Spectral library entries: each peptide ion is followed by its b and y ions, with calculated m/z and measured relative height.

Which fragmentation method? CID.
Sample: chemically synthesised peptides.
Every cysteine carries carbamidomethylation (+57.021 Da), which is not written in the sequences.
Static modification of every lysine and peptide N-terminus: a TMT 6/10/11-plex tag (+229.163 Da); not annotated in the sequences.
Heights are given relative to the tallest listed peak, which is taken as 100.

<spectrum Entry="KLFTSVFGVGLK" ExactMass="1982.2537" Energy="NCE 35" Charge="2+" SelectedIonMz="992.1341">
<moz>376.28 489.36 546.38 567.87 587.43 641.40 642.38 645.45 669.91 698.92 700.51 702.47 719.45 747.96 804.50 847.58 849.54 948.61 1035.66 1134.73 1136.69 1281.80 1283.76 1338.82 1396.84 1437.89 1494.91 1607.99</moz>
<rel>57 16 67 12 46 6 4 17 28 6 22 51 16 35 36 39 55 100 48 36 30 35 33 32 30 49 16 29</rel>
<ann>"y1" "y2" "y3" "b6++" "b1" "b7++" "y10++" "y4" "b8++" "y11++" "b2" "y5" "b9++" "b10++" "b11++" "b3" "y6" "y7" "b5" "b6" "y9" "b7" "y10" "b8" "y11" "b9" "b10" "b11"</ann>
</spectrum>

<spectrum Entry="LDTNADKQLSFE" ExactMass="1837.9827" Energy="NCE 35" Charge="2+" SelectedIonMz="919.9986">
<moz>343.25 458.28 559.33 608.85 623.30 672.88 673.37 729.42 744.41 772.94 846.47 859.44 980.56 1095.59 1166.63 1216.69 1280.67 1344.75 1381.72 1496.74</moz>
<rel>7 40 5 15 2 74 31 60 8 66 55 100 82 8 7 4 7 4 27 10</rel>
<ann>"b1" "b2" "b3" "b7++" "y5" "b8++" "b4" "b9++" "b5" "b10++" "b11++" "b6" "y6" "y7" "y8" "b7" "y9" "b8" "y10" "y11"</ann>
</spectrum>

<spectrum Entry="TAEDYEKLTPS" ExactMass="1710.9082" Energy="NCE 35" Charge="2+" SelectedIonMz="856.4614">
<moz>331.22 402.26 531.30 646.32 648.35 655.84 691.36 704.89 755.41 774.49 803.94 809.39 903.53 938.43 1066.60 1181.63 1310.67 1381.70 1408.77</moz>
<rel>1 2 4 23 20 1 10 30 100 6 26 3 1 5 15 4 1 2 2</rel>
<ann>"b1" "b2" "b3" "b4" "b7++" "y9++" "y10++" "b8++" "b9++" "y5" "b10++" "b5" "y6" "b6" "y7" "y8" "y9" "y10" "b8"</ann>
</spectrum>

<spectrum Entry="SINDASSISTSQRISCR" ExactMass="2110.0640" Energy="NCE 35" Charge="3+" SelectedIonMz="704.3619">
<moz>317.20 422.18 430.29 453.73 504.26 535.27 544.33 547.77 604.31 647.83 659.36 691.37 726.86 730.39 784.38 788.91 817.43 819.43 841.40 845.45 888.97 897.94 904.46 906.46 968.98 1017.54 1094.54 1104.57</moz>
<rel>5 6 5 3 3 9 8 3 6 8 62 5 100 11 6 11 11 3 11 5 5 14 14 2 27 6 2 2</rel>
<ann>"b1" "y3" "b2" "y7++" "y8++" "y4" "b3" "y9++" "y10++" "y11++" "b4" "y5" "y13++" "b5" "y14++" "b13++" "b6" "y6" "y15++" "b14++" "b15++" "y16++" "b7" "y7" "b16++" "b8" "y9" "b9"</ann>
</spectrum>

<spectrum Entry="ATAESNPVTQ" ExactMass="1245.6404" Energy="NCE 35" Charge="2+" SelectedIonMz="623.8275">
<moz>248.12 301.21 347.19 402.26 444.25 473.29 558.29 645.32 689.37 774.36 803.41 845.40 999.53 1100.58</moz>
<rel>82 3 4 4 69 17 11 6 6 6 79 1 100 49</rel>
<ann>"y2" "b1" "y3" "b2" "y4" "b3" "y5" "y6" "b5" "y7" "b6" "y8" "b8" "b9"</ann>
</spectrum>